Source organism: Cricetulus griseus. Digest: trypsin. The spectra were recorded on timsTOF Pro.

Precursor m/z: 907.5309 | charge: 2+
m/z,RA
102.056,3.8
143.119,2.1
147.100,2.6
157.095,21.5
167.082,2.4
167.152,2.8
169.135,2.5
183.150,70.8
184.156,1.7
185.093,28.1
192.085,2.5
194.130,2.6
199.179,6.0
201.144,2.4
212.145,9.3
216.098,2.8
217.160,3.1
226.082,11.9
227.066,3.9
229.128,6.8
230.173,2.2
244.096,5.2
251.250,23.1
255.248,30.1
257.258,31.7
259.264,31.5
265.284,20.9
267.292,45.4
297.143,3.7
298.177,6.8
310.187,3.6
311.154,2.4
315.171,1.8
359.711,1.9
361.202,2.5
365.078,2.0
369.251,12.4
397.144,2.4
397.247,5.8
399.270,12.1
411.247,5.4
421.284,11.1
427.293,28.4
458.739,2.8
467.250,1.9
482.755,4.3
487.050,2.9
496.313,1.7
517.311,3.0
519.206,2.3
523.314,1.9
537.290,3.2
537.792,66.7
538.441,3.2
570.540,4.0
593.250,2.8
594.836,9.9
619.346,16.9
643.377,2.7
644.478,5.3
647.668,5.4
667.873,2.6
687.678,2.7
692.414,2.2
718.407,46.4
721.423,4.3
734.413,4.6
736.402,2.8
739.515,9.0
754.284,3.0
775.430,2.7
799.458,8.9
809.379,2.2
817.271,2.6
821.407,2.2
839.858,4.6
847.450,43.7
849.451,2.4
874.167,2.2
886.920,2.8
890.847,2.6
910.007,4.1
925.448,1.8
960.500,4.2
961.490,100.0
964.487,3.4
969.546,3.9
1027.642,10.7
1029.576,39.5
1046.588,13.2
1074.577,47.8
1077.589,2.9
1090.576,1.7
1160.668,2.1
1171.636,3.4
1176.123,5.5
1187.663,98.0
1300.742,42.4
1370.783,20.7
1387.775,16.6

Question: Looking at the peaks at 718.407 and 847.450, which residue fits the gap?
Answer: Subtraction gives 129.043, which matches the residue mass of glutamate (E) (129.043).

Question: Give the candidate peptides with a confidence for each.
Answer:
#1 (tmtpro)-DQAVENILLSPLVV - high, 99%

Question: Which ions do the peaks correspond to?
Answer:
961.490  b6
1187.663  b8
1074.577  b7
718.407  b4
847.450  b5
1300.742  b9
427.293  y4
1387.775  b10
1046.588  a7
298.177  int LSP
397.247  int SPLV
102.056  immonium E
496.313  y5-H2O

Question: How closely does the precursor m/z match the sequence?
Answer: Calc. m/z 907.5334, error -2.7 ppm.

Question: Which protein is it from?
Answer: Serpin H1 (Serpinh1, Q9Z1W7), residues 60 to 73; number of other genes with the same peptide: 2.